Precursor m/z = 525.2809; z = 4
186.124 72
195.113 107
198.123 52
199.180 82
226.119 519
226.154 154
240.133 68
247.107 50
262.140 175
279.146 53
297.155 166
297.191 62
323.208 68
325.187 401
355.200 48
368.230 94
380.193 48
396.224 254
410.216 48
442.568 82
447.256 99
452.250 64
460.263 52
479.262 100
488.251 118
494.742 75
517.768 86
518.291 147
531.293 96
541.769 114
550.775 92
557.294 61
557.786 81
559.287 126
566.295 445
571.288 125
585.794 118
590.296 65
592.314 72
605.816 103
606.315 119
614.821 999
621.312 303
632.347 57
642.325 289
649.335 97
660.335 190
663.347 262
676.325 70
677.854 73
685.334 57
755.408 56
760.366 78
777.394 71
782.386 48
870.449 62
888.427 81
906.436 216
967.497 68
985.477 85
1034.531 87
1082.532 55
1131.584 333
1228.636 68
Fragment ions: internal-PP = 195.113, internal-PQ-CO = 198.123, internal-PQ = 226.119, internal-PK = 226.154, y2 = 262.140, b3-H2O = 279.146, b3 = 297.155, internal-PPK = 323.208, internal-PQV = 325.187, internal-PKE = 355.200, a4 = 368.230, y6-H2O 2+ = 380.193, b4 = 396.224, y10 3+ = 410.216, y11 3+ = 442.568, y3 = 447.256, internal-PPKE = 452.250, internal-PQVY = 488.251, y8 2+ = 517.768, y4 = 518.291, a5 = 531.293, y9-H2O 2+ = 557.294, y9-NH3 2+ = 557.786, b5 = 559.287, y9 2+ = 566.295, y10-H2O 2+ = 605.816, y10-H2O 2+ isotope = 606.315, y10 2+ = 614.821, b6-H2O = 642.325, y5 = 649.335, b6 = 660.335, y11 2+ = 663.347, internal-PKEQMA = 685.334, b7-H2O = 755.408, y6-NH3 = 760.366, y6 = 777.394, y7-H2O = 888.427, y7 = 906.436, b17-H2O 2+ = 967.497, y8 = 1034.531, y9 = 1131.584, y10 = 1228.636
Top candidate: APQVYTIPPPKEQMAK[Carbamidomethyl]DK
Confidence: 0.75
Other contenders: anything else (0.25)
Neutral mass: 2097.094 Da

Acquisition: The enzyme used for digestion was trypsin. Precursors were fragmented using HCD; instrument: Q Exactive.